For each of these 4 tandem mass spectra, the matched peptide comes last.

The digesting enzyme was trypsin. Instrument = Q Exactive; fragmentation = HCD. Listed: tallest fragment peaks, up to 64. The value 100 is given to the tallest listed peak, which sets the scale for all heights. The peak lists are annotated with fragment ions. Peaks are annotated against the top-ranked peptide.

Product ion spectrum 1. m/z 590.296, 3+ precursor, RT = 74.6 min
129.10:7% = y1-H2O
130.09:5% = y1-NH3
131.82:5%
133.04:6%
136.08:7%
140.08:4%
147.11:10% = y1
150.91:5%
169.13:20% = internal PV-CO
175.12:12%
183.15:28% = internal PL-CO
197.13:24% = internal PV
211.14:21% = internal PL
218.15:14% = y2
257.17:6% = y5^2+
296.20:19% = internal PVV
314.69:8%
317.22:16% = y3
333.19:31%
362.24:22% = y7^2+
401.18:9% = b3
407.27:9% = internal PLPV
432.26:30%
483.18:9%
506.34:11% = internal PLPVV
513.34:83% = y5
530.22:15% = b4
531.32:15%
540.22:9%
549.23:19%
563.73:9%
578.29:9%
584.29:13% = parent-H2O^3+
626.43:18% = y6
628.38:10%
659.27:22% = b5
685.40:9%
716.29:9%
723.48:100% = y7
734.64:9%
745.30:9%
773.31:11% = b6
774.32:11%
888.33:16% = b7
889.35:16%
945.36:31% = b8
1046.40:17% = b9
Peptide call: ERDEENDGTPLPVVAK
Assignment confidence: very high, 99%
Monoisotopic mass: 1767.8639 Da; Bonds covered: 12 of 15

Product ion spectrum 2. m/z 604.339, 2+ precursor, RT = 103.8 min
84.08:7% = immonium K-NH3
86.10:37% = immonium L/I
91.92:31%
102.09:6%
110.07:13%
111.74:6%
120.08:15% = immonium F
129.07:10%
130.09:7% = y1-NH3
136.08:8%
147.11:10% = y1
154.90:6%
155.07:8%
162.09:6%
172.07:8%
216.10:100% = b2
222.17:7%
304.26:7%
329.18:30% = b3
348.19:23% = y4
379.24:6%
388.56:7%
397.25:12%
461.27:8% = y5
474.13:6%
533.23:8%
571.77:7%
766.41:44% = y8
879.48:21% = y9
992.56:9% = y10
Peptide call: TNLITGFLGSGK
Assignment confidence: very high, 99%
Monoisotopic mass: 1206.6608 Da; Bonds covered: 6 of 11

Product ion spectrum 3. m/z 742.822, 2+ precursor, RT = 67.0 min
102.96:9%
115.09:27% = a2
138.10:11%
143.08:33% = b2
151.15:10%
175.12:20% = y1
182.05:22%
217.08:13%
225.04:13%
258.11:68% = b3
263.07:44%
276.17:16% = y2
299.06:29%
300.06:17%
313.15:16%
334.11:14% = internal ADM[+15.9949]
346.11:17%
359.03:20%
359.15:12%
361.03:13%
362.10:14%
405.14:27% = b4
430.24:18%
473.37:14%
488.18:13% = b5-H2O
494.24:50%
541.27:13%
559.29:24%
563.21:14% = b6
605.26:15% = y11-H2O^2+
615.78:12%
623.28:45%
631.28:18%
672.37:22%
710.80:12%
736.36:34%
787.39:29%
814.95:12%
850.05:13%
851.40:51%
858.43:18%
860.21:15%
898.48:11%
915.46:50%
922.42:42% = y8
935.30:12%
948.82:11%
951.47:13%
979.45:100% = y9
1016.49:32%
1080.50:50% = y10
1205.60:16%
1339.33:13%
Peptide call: AADM[+15.9949]TGSDIEAMTR
Assignment confidence: very high, 98%
Monoisotopic mass: 1483.6283 Da; Bonds covered: 7 of 13

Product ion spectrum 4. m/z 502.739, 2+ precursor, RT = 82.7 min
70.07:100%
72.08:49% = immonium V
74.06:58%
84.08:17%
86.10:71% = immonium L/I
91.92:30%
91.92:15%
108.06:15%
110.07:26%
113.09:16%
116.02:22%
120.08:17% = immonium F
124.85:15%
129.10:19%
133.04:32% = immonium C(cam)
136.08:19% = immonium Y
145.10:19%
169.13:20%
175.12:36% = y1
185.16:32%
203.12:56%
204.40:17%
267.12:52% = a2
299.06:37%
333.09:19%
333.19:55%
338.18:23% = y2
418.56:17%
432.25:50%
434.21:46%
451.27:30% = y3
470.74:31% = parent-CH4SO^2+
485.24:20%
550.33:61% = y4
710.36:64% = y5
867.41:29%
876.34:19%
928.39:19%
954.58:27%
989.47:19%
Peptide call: M[+15.9949]FC[+57.0215]VIYR
Assignment confidence: high, 90%
Monoisotopic mass: 1003.4619 Da; Bonds covered: 5 of 6